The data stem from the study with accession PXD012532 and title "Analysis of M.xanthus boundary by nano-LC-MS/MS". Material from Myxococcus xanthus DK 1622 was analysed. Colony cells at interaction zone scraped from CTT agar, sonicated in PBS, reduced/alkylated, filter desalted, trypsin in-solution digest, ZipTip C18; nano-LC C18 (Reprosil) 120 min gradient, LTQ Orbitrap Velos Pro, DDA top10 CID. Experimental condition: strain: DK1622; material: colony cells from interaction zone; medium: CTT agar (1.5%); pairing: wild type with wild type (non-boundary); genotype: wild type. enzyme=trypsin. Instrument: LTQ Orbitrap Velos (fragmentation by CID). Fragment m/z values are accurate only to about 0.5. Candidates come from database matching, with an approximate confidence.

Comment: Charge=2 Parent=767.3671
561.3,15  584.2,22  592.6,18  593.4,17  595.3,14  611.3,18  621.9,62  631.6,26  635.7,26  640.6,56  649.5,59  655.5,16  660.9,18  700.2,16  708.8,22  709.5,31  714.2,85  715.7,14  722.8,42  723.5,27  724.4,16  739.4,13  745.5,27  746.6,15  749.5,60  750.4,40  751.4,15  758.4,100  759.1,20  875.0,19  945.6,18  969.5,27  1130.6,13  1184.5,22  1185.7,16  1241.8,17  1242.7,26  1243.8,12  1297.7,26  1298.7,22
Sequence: SPGYGGLHEAGGTLFA (0.45)
Measured neutral mass: 1532.720 Da
Annotated peaks: prec-H2O^2 (758.4); b14^2 (649.5); b15^2 (722.8); b10 (969.5); b14 (1297.7); b14+i (1298.7); b13 (1184.5); b13+i (1185.7)